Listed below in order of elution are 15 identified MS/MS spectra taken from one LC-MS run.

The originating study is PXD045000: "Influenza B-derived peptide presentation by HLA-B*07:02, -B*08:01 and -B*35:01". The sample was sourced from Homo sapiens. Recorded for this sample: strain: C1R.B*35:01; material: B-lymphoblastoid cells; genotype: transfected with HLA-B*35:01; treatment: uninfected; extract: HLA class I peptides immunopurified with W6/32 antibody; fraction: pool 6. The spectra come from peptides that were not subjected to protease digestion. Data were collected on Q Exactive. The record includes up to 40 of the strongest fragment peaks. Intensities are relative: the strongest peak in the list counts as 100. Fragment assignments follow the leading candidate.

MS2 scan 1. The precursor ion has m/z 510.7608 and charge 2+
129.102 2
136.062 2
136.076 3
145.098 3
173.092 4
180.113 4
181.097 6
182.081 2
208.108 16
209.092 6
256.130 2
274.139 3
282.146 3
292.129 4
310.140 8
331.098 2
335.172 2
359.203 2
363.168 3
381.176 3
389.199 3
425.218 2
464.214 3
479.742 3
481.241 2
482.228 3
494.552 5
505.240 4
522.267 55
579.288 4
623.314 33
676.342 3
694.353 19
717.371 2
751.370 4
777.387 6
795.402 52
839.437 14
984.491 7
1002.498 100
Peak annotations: 182.081 y1 | 425.218 y3 | 522.267 y4 | 623.314 y5 | 694.353 y6 | 795.402 y7 | 839.437 b8 | 505.240 y4-NH3 | 676.342 y6-H2O | 777.387 y7-H2O | 389.199 y7-H2O²⁺ | 208.108 b2-H2O | 209.092 b2-NH3 | 310.140 b3-NH3 | 381.176 b4-NH3 | 481.241 b5-H2O | 482.228 b5-NH3 | 145.098 TA-CO internal | 173.092 TA internal | 256.130 TAT-H2O internal | 274.139 TAT internal | 136.076 imm. Y
Putative peptide: QPTATPRSY
Assignment confidence: almost certain, 99%

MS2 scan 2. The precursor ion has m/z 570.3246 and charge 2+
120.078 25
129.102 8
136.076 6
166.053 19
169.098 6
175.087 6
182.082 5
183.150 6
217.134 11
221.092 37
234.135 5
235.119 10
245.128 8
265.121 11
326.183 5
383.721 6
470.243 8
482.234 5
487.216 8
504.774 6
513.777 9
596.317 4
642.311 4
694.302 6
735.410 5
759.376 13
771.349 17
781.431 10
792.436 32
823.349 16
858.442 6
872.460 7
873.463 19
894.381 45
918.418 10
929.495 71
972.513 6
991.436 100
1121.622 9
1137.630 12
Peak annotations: 182.082 y1 | 735.410 y6 | 792.436 y7 | 929.495 y8 | 513.777 y9²⁺ | 183.150 a2 | 136.076 imm. Y
Putative peptide: LPHGNALVRY
Assignment confidence: almost certain, 99%

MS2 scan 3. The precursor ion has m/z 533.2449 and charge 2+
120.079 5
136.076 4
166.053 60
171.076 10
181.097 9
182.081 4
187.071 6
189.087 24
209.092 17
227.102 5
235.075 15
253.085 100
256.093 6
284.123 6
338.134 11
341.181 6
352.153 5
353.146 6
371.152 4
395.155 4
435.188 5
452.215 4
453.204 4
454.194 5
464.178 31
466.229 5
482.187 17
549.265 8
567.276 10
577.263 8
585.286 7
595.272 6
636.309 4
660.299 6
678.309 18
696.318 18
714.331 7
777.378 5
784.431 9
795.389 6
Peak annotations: 166.053 y1 | 253.085 y2 | 352.153 y3 | 453.204 y4 | 227.102 b2 | 714.331 b7 | 189.087 y2-CH4SO | 235.075 y2-H2O | 435.188 y4-H2O | 209.092 b2-H2O | 338.134 b3-H2O | 395.155 b4-H2O | 482.187 b5-H2O | 595.272 b6-H2O | 696.318 b7-H2O | 795.389 b8-H2O | 187.071 EG internal | 284.123 PEG internal | 585.286 PEGSIT internal
Putative peptide: EPEGSITVSM(ox)
Assignment confidence: almost certain, 99%

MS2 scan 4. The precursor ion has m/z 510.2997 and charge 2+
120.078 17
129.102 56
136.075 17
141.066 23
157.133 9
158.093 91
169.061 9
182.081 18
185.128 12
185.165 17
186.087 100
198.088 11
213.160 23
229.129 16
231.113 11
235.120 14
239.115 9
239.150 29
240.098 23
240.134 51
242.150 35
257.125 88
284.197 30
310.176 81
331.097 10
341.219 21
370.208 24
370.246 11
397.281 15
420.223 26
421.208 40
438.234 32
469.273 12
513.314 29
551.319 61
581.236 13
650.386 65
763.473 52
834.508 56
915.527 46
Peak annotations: 182.081 y1 | 310.176 y2 | 438.234 y3 | 551.319 y4 | 650.386 y5 | 763.473 y6 | 834.508 y7 | 186.087 b2 | 257.125 b3 | 370.208 b4 | 469.273 b5 | 420.223 y3-H2O | 421.208 y3-NH3 | 169.061 b2-NH3 | 239.115 b3-H2O | 240.098 b3-NH3 | 158.093 a2 | 229.129 a3 | 157.133 AL-CO internal | 185.128 AL internal | 185.165 LV-CO internal | 213.160 LV internal | 242.150 IQ internal | 284.197 ALV internal | 341.219 VIQ internal | 370.246 IQK internal | 397.281 ALVI internal | 136.075 imm. Y
Putative peptide: NAALVIQKY
Assignment confidence: almost certain, 99%

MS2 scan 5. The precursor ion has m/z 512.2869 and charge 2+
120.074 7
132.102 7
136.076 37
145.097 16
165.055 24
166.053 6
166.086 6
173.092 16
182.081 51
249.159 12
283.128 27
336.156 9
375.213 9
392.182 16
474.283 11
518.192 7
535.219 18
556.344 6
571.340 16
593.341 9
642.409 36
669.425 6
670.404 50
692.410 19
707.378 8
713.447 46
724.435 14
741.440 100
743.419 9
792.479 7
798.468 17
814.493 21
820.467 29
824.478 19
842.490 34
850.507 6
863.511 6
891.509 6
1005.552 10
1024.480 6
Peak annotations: 182.081 y1 | 283.128 y2 | 375.213 b3 | 474.283 b4 | 571.340 b5 | 670.404 b6 | 741.440 b7 | 842.490 b8 | 336.156 y3-H2O | 824.478 b8-H2O | 642.409 a6 | 713.447 a7 | 814.493 a8 | 145.097 AT-CO internal | 173.092 AT internal | 136.076 imm. Y
Putative peptide: FARVPVATY
Assignment confidence: almost certain, 99%

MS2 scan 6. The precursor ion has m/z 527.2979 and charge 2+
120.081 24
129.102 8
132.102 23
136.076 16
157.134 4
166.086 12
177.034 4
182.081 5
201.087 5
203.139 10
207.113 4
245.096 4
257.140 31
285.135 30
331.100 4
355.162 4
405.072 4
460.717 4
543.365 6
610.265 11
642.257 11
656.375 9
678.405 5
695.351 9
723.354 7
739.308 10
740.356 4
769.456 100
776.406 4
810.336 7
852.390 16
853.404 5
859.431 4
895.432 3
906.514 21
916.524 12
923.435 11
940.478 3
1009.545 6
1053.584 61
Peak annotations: 132.102 y1 | 543.365 y5 | 769.456 y7 | 916.524 y8 | 285.135 b2 | 695.351 b6 | 257.140 a2 | 1053.584 precursor | 201.087 EA internal | 120.081 imm. F
Putative peptide: HFPEALARL
Assignment confidence: almost certain, 99%

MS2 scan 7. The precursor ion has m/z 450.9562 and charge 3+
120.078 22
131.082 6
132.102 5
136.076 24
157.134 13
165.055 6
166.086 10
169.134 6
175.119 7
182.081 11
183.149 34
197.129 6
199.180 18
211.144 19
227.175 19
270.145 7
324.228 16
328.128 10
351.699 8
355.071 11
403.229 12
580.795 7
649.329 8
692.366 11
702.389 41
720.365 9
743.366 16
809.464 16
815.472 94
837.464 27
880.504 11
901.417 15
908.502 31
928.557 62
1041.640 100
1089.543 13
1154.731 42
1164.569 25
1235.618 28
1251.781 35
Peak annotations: 175.119 y1 | 403.229 y3 | 702.389 y6 | 351.699 y6²⁺ | 815.472 y7 | 928.557 y8 | 1041.640 y9 | 1154.731 y10 | 1251.781 y11 | 197.129 b2 | 169.134 a2 | 183.149 PI-CO internal | 199.180 IL-CO internal | 211.144 PI internal | 227.175 IL internal | 324.228 PIL internal
Putative peptide: VPILILGNKIDR
Assignment confidence: almost certain, 99%

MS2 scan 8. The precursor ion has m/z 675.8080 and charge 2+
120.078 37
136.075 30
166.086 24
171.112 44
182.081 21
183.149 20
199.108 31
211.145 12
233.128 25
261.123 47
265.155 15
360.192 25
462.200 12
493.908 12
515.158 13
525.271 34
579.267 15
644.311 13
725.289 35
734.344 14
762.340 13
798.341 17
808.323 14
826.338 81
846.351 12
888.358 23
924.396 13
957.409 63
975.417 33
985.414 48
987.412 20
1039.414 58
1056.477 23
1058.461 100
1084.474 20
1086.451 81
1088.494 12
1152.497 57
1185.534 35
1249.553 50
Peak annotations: 166.086 y1 | 265.155 y2 | 525.271 y4 | 924.396 y7 | 1039.414 y8 | 1152.497 y9 | 1249.553 y10 | 199.108 b2 | 826.338 b7 | 462.200 b8²⁺ | 1086.451 b9 | 1185.534 b10 | 975.417 y8-CH4SO | 762.340 b7-CH4SO | 808.323 b7-H2O | 171.112 a2 | 798.341 a7 | 1058.461 a9 | 183.149 PI-CO internal | 211.145 PI internal | 233.128 PY-CO internal | 261.123 PY internal | 360.192 PYV internal | 515.158 DM(ox)DH internal | 725.289 PIDM(ox)DH internal | 136.075 imm. Y
Putative peptide: TPIDM(ox)DHPYVF
Assignment confidence: almost certain, 99%

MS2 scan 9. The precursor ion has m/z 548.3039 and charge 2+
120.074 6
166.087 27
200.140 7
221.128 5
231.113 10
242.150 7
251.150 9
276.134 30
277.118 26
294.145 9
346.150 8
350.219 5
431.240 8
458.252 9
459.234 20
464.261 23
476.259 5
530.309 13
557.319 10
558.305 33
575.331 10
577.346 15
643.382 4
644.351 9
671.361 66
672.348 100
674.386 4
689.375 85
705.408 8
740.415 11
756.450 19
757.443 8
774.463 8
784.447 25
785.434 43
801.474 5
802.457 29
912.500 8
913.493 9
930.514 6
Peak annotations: 166.087 y1 | 294.145 y2 | 476.259 b4 | 575.331 b5 | 689.375 b6 | 802.457 b7 | 930.514 b8 | 276.134 y2-H2O | 277.118 y2-NH3 | 346.150 b3-NH3 | 458.252 b4-H2O | 459.234 b4-NH3 | 557.319 b5-H2O | 558.305 b5-NH3 | 671.361 b6-H2O | 672.348 b6-NH3 | 784.447 b7-H2O | 785.434 b7-NH3 | 912.500 b8-H2O | 913.493 b8-NH3 | 774.463 a7 | 242.150 IQ internal | 251.150 HL internal | 350.219 HLV internal | 464.261 HLVN internal
Putative peptide: QPHLVNIQF
Assignment confidence: almost certain, 99%

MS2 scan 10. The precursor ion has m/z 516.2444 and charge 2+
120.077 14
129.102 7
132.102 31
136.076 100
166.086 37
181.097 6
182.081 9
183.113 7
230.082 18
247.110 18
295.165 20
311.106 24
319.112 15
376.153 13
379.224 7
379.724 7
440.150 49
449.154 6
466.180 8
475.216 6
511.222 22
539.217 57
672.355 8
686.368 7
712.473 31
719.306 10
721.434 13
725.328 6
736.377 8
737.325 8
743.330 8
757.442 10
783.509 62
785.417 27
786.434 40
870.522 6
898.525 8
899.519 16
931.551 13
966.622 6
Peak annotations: 132.102 y1 | 295.165 y2 | 311.106 b2 | 440.150 b3 | 539.217 b4 | 737.325 b6 | 247.110 b2-CH4SO | 376.153 b3-CH4SO | 475.216 b4-CH4SO | 719.306 b6-H2O | 511.222 a4 | 136.076 imm. Y
Putative peptide: YM(ox)EVPTYL
Assignment confidence: almost certain, 99%

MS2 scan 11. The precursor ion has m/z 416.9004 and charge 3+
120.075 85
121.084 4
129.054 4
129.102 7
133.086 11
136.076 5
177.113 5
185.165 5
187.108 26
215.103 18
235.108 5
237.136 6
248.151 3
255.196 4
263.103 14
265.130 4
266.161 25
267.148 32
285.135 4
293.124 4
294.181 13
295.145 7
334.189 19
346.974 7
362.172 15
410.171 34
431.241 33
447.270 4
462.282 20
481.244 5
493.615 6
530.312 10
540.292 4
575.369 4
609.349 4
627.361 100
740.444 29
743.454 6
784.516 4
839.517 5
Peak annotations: 294.181 y2 | 431.241 y3 | 530.312 y4 | 627.361 y5 | 740.444 y6 | 839.517 y7 | 295.145 b2 | 410.171 b3 | 267.148 a2 | 187.108 DV-CO internal | 215.103 DV internal | 235.108 FD-CO internal | 237.136 VH internal | 263.103 FD internal | 266.161 HK internal | 334.189 PVH internal | 362.172 FDV internal | 447.270 LPVH internal | 462.282 PVHK internal
Putative peptide: FFDVLPVHKF
Assignment confidence: almost certain, 99%

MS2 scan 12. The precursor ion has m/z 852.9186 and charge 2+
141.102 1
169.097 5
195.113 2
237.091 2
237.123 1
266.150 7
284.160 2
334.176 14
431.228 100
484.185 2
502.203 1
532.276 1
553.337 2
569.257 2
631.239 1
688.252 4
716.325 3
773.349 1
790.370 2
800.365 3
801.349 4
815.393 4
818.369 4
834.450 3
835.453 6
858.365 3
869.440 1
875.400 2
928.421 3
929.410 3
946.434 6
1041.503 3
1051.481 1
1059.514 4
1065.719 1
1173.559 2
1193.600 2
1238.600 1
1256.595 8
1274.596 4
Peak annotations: 237.123 y2 | 334.176 y3 | 431.228 y4 | 532.276 y5 | 818.369 b8 | 875.400 b9 | 946.434 b10 | 1059.514 b11 | 1173.559 b13 | 1274.596 b14 | 869.440 y10-H2O | 502.203 b5-NH3 | 631.239 b6-NH3 | 688.252 b7-NH3 | 800.365 b8-H2O | 801.349 b8-NH3 | 858.365 b9-NH3 | 928.421 b10-H2O | 929.410 b10-NH3 | 1041.503 b11-H2O | 1256.595 b14-H2O | 141.102 PA-CO internal | 169.097 PA internal | 195.113 PP internal | 266.150 PPA internal
Putative peptide: QAATM(ox)EGIGAIGGTPPAF
Assignment confidence: highly likely, 90%

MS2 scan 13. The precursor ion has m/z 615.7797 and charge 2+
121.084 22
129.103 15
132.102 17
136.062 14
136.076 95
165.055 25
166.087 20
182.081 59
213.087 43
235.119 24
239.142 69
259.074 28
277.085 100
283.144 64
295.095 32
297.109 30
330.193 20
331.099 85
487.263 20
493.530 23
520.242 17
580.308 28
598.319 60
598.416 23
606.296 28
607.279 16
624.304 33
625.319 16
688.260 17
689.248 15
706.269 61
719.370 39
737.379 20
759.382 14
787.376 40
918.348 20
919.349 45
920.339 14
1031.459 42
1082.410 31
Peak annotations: 182.081 y1 | 297.109 y2 | 235.119 b2 | 787.376 b6 | 330.193 b3-H2O | 1031.459 b8-H2O | 759.382 a6 | 136.076 imm. Y
Putative peptide: HPLFEYFDY
Assignment confidence: almost certain, 99%

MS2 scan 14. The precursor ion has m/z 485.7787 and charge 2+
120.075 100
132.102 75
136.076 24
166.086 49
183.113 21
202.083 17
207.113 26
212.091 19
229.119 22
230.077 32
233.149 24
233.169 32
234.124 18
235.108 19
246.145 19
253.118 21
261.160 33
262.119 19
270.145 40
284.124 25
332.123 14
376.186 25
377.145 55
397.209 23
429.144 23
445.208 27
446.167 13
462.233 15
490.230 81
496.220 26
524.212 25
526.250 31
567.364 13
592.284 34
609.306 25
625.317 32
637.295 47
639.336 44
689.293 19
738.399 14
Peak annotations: 132.102 y1 | 233.149 y2 | 397.209 b4 | 639.336 b6 | 738.399 b7
Putative peptide: LPADLEVTL
Assignment confidence: highly likely, 90%

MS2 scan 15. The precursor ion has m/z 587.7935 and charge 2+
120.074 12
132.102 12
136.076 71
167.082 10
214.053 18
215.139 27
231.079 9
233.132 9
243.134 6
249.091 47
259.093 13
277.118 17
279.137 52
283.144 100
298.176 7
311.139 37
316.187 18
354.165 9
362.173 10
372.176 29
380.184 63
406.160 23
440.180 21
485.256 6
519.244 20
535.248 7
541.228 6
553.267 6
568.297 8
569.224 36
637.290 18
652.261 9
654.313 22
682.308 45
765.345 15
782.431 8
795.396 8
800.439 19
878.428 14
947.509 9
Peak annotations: 132.102 y1 | 279.137 y2 | 380.184 y3 | 311.139 b2 | 440.180 b3 | 569.224 b4 | 682.308 b5 | 795.396 b6 | 215.139 y2-CH4SO | 316.187 y3-CH4SO | 362.173 y3-H2O | 800.439 y7-CH4SO | 947.509 y8-CH4SO | 878.428 b7-H2O | 283.144 a2 | 541.228 a4 | 654.313 a5 | 231.079 TM(ox)-H2O internal | 243.134 EL internal | 249.091 TM(ox) internal | 259.093 EE internal | 277.118 FE internal | 354.165 EEL-H2O internal | 372.176 EEL internal | 406.160 FEE internal | 519.244 FEEL internal | 136.076 imm. Y
Putative peptide: YFEELITM(ox)L
Assignment confidence: almost certain, 99%